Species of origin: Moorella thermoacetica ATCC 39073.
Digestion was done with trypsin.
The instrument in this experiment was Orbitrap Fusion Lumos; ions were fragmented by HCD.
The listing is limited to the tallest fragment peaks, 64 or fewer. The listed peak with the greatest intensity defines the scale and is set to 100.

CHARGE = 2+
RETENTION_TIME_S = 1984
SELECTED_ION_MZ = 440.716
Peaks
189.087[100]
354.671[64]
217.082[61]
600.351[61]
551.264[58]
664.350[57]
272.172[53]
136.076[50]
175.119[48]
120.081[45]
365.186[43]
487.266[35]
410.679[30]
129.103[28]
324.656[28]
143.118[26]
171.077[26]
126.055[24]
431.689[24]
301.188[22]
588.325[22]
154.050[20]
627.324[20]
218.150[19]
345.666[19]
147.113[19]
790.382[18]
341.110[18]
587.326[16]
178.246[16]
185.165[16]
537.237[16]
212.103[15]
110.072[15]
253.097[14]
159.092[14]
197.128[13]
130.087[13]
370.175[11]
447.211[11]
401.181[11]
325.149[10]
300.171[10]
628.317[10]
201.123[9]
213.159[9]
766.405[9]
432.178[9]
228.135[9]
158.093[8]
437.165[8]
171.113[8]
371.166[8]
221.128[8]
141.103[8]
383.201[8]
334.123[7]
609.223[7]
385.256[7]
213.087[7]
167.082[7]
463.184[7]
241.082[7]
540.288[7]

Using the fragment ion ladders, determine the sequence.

The neutral mass is 879.417 Da for the 2+ precursor at m/z 440.716.

From a start of water plus a proton (19.018), the y ions read from the C-terminal end:
y1 147.113: +128.095 = K
y2 218.150: +71.037 = A
y3 365.186: +147.036 = M(+15.99)
y4 551.264: +186.078 = W
y5 664.350: +113.086 = L/I
Step from the last y ion to MH+: 216.07 = perhaps D + T, or E + S (order unknown)

These singly charged ions give only part of the sequence: [gap 216.07]LWM(ox)AK. Mass does not tell L from I, so L stands for either.

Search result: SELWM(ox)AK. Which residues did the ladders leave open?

SE accounts for the 216.07 gap (calc. 216.075).
Total: 879.416 Da calculated, 879.417 Da from the precursor.

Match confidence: 99%
What each peak is:
147.11,y1
218.15,y2
365.19,y3
551.26,y4
664.35,y5
217.08,b2
129.10,y1-18
130.09,y1-17
201.12,y2-17
301.19,y3-64
487.27,y4-64
600.35,y5-64
189.09,a2
159.09,Imm-W